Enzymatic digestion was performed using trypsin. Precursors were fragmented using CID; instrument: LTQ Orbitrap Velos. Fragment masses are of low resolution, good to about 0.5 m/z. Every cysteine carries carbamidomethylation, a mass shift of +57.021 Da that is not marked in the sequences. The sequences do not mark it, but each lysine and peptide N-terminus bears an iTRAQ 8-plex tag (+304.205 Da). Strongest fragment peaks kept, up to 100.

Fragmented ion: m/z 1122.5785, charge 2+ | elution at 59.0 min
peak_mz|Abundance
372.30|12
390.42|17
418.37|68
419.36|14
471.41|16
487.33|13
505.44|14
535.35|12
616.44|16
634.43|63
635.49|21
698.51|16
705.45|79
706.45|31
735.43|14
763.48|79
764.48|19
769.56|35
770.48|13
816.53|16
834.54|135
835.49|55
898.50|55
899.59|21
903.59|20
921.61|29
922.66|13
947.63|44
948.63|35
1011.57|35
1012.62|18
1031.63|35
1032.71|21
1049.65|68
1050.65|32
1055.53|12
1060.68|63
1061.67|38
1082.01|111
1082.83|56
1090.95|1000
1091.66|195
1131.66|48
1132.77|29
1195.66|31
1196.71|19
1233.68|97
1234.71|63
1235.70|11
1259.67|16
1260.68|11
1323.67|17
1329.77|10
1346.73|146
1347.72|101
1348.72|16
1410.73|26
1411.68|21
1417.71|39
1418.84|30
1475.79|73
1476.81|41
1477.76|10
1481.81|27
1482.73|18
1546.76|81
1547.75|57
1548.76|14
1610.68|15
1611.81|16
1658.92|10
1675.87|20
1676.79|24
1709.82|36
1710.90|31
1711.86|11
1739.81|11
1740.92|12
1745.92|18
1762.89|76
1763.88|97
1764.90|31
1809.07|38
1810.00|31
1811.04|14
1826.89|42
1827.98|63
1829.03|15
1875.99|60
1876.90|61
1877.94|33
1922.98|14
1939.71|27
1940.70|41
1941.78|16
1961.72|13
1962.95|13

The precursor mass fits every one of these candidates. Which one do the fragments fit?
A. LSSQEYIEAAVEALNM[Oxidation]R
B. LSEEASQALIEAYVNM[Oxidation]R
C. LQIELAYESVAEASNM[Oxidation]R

Answer: B (LSEEASQALIEAYVNM[Oxidation]R).

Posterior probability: 0.99
Labelled peaks: [(418.37, "b1"), (419.36, "b1 isotope"), (535.35, "y4"), (634.43, "b3"), (635.49, "b3 isotope"), (763.48, "b4"), (764.48, "b4 isotope"), (769.56, "y6"), (770.48, "y6 isotope"), (834.54, "b5"), (835.49, "b5 isotope"), (898.50, "y7"), (899.59, "y7 isotope"), (921.61, "b6"), (922.66, "b6 isotope"), (1011.57, "y8"), (1012.62, "y8 isotope"), (1031.63, "b7-H2O"), (1049.65, "b7"), (1050.65, "b7 isotope"), (1195.66, "y10"), (1196.71, "y10 isotope"), (1233.68, "b9"), (1234.71, "b9 isotope"), (1346.73, "b10"), (1347.72, "b10 isotope"), (1410.73, "y12"), (1411.68, "y12 isotope"), (1475.79, "b11"), (1476.81, "b11 isotope"), (1481.81, "y13"), (1482.73, "y13 isotope"), (1546.76, "b12"), (1547.75, "b12 isotope"), (1709.82, "b13"), (1710.90, "b13 isotope"), (1809.07, "b14"), (1810.00, "b14 isotope"), (1826.89, "y16")]